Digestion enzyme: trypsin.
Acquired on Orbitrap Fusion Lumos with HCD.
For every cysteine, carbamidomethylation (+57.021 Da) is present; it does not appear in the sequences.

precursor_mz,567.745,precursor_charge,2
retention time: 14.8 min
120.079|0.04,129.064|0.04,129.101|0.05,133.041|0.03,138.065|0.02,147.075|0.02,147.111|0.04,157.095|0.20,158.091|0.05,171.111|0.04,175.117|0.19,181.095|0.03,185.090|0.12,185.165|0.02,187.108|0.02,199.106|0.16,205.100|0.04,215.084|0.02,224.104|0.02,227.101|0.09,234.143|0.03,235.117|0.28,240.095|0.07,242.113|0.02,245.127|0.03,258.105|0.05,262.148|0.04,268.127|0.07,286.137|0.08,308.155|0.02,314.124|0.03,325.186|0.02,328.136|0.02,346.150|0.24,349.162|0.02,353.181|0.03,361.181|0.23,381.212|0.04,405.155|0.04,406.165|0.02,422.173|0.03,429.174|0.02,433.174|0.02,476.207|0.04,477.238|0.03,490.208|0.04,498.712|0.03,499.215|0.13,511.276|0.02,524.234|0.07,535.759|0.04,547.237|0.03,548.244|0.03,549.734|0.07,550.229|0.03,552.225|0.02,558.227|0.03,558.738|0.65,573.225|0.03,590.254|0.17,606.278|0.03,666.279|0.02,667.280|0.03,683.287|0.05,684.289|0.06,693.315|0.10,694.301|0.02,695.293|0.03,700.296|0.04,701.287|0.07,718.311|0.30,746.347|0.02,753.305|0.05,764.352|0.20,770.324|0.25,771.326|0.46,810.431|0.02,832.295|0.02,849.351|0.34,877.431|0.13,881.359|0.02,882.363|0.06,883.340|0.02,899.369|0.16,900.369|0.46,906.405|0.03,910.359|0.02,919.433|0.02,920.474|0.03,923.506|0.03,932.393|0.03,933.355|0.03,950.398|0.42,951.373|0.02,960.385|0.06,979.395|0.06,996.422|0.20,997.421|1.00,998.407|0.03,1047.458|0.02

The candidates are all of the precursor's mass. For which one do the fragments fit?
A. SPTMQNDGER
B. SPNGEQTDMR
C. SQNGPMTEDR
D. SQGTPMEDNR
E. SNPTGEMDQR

Choice A, SPTMQNDGER.

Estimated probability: 99%
Peak labels:
157.095	a2
158.091	y1-NH3
175.117	y1
185.090	b2
268.127	b3-H2O
286.137	b3
361.181	y3
476.207	y4
524.234	y9^2
558.738	p-H2O^2
573.225	y5-NH3
590.254	y5
700.296	y6-H2O
701.287	y6-NH3
718.311	y6
849.351	y7
932.393	y8-H2O
933.355	y8-NH3
950.398	y8
960.385	b9
1047.458	y9